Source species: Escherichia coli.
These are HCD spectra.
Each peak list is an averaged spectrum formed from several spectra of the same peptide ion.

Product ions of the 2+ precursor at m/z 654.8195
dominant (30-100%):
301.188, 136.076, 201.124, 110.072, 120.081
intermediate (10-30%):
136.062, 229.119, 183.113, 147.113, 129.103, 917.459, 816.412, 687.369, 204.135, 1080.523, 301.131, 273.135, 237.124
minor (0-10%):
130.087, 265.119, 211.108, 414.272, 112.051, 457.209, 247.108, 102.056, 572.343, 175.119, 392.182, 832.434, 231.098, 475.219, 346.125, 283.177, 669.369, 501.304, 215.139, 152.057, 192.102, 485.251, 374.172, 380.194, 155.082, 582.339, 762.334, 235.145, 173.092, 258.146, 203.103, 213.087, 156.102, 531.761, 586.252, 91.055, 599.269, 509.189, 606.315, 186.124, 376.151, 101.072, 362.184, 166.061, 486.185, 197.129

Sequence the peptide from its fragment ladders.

In neutral form, the 2+ precursor at m/z 654.8195 has a mass of 1307.624 Da.

Here is the y series, read from the C-terminus and starting from water plus a proton (19.018):
y1 147.113: +128.095 = K
y2 204.135: +57.022 = G
y3 301.188: +97.053 = P
y4 414.272: +113.084 = L/I
y5 501.304: +87.032 = S
y6 572.343: +71.039 = A
y7 687.369: +115.026 = D
y8 816.412: +129.043 = E
y9 917.459: +101.047 = T
y10 1080.523: +163.064 = Y
MH+ - last y ion: 228.11 = a mass that would fit D + L/I, or E + V, or M + P

b ions: N-terminus first, starting mass one proton (1.007):
b2 229.119: +228.112 = a mass that would fit D + L/I, or E + V, or M + P
b3 392.182: +163.063 = Y

From these steps alone: {228.112}YTEDASLPGK. Read L as L or I.

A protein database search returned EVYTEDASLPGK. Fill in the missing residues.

228.112: EV, 228.111 by calculation
The whole peptide comes to 1307.625 Da, against 1307.624 measured.

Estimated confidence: high
Peak annotations: {"a1": 102.056, "y1-H2O": 129.103, "y1-NH3": 130.087, "Imm-Y": 136.076, "y1": 147.113, "int(PG)": 155.082, "y2-H2O": 186.124, "a2": 201.124, "int(TE-CO)": 203.103, "y2": 204.135, "b2-H2O": 211.108, "int(TE-H2O)": 213.087, "b2": 229.119, "int(TE)": 231.098, "int(YT-CO)": 237.124, "int(YT-H2O)": 247.108, "int(YT)": 265.119, "y3-H2O": 283.177, "y3": 301.188, "int(TED)": 346.125, "b3-H2O": 374.172, "b3": 392.182, "y4": 414.272, "b4-H2O": 475.219, "y5": 501.304, "int(YTED)": 509.189, "y10-H2O(2+)": 531.761, "y6": 572.343, "y7": 687.369, "y8": 816.412, "y9": 917.459, "y10": 1080.523}